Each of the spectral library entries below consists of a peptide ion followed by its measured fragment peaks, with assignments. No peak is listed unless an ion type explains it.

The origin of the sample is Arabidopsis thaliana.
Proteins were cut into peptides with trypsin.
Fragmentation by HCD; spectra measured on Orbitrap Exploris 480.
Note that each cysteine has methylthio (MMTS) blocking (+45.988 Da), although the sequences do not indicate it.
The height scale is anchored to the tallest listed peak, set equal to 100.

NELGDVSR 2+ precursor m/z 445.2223
158.093 4 y1-NH3
175.120 12 y1
216.099 39 a2
226.083 17 b2-H2O
227.067 3 b2-NH3
244.094 36 b2
245.126 7 y2-NH3
262.153 9 y2
272.125 3 int(GDV)
286.141 4 int(LGD)
357.179 8 b3
361.221 34 y3
476.248 9 y4
533.270 100 y5
629.328 4 y6-NH3
646.354 82 y6
775.398 8 y7
How sure: 99%

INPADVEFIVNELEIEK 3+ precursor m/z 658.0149
120.081 100 imm. F
129.103 11 y1-H2O
130.087 11 y1-NH3
147.113 15 y1
214.119 13 int(VN)
228.135 27 b2
243.135 15 int(EL)
244.093 19 int(NE)
258.145 11 y2-H2O
276.157 18 y2
284.125 50 int(PAD)
343.163 10 int(VNE)
372.177 13 int(ELE)
383.194 22 int(PADV)
389.239 20 y3
398.170 17 int(NPAD)
486.222 25 int(NELE)
512.234 40 int(PADVE)
518.284 31 y4
610.325 10 b6
631.369 28 y5
739.364 33 b7
760.413 17 y6
857.429 9 y7-NH3
869.415 12 b8-NH3
874.453 86 y7
886.435 27 b8
956.491 10 y8-NH3
973.523 75 y8
1086.619 15 y9
How sure: 99%

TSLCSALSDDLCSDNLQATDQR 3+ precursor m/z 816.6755
175.119 20 y1
189.088 17 b2
201.124 19 int(SL)
242.151 13 int(LQ)
284.161 25 b3-H2O
303.178 100 y2
318.094 17 int(SDD)
418.207 11 y3
431.180 16 int(LSDD)
519.255 32 y4
590.291 94 y5
591.232 12 b6-H2O
701.323 15 y6-NH3
718.349 69 y6
831.436 25 y7
945.482 22 y8
1147.542 14 y10
1296.545 17 y11
How sure: 99%